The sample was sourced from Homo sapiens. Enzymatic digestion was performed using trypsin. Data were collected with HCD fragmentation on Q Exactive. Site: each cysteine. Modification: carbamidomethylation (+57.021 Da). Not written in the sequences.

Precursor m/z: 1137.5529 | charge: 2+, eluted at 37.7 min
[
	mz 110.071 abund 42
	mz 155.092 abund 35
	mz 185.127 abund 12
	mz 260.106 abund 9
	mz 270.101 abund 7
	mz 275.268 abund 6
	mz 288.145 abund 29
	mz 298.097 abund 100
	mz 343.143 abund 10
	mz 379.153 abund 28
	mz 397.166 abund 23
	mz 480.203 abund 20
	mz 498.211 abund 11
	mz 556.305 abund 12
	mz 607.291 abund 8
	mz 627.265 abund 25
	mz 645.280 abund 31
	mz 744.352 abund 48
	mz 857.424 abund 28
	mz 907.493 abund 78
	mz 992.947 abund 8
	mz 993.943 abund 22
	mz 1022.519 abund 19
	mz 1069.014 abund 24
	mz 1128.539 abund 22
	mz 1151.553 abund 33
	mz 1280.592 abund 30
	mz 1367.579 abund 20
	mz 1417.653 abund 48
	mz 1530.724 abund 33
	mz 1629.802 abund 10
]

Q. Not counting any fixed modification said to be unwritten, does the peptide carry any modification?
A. Yes, report a heavy SILAC label on R19.

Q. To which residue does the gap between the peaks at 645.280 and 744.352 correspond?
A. The difference is 99.072, which corresponds to valine (V), residue mass 99.068.

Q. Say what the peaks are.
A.
mz,ion
185.127,y(1)
556.305,y(5)
907.493,y(8)
1022.519,y(9)
1151.553,y(10)
1280.592,y(11)
1417.653,y(12)
1530.724,y(13)
1629.802,y(14)
1069.014,y(18)^2+
298.097,b(2)
397.166,b(3)
498.211,b(4)
645.280,b(5)
744.352,b(6)
857.424,b(7)
1367.579,b(11)
379.153,b(3)-H2O
480.203,b(4)-H2O
627.265,b(5)-H2O
270.101,a(2)
1128.539,precursor-H2O^2+
260.106,CV internal
110.071,imm. H

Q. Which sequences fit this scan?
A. HCVTFVLHEEDHTLGNSLR(+10.01) (99%)